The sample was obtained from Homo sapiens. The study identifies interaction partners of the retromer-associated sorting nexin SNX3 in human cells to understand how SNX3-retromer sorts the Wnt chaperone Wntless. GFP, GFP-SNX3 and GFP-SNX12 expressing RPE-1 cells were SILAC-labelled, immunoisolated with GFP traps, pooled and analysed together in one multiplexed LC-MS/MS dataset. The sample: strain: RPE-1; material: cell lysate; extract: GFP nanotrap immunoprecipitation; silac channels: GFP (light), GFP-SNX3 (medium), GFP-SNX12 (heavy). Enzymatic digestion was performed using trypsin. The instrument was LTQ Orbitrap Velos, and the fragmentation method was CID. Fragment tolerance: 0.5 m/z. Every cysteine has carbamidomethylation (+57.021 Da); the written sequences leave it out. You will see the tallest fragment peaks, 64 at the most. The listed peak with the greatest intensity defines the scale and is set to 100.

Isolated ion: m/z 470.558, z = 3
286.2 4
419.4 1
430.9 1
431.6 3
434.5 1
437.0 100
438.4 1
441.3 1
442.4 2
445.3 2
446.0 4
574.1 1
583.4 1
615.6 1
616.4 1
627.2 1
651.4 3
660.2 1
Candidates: unidentified
Measured neutral mass: 1408.652 Da